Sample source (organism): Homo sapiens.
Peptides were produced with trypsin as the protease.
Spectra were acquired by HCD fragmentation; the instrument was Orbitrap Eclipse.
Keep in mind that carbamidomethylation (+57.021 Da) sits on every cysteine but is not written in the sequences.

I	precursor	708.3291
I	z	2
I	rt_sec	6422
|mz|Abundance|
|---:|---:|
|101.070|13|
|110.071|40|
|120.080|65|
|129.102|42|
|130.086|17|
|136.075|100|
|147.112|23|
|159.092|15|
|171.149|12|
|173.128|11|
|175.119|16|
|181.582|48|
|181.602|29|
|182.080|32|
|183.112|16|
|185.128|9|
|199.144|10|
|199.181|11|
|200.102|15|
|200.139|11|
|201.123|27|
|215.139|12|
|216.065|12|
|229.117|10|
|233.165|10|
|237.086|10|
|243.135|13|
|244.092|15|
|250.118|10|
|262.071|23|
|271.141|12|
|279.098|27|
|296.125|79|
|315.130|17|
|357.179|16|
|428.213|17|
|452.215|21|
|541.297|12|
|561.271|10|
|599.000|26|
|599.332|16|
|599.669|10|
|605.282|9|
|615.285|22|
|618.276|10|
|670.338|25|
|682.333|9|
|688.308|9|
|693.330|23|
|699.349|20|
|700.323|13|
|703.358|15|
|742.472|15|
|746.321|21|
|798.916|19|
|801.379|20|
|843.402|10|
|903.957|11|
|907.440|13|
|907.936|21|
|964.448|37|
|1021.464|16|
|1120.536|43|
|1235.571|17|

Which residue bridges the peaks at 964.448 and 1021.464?
The residue matching the gap of 57.016 is glycine (G), residue mass 57.021.

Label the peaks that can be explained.
136.075: Imm-Y | 296.125: y2 | 1120.536: b10 | 964.448: b8 | 182.080: y1 | 279.098: y2-NH3 | 670.338: b6 | 615.285: y5 | 452.215: y4 | 746.321: y6 | 801.379: b7 | 315.130: int(AQD) | 428.213: b4 | 357.179: int(QDL) | 1021.464: b9 | 101.070: Imm-Q | 541.297: b5 | 271.141: int(GVN) | 185.128: b2

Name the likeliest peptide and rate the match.
* IAQDLEMYGVNY 0.99

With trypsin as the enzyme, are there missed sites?
Missed sites: 0.

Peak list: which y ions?
y1, y2, y4, y5 and y6.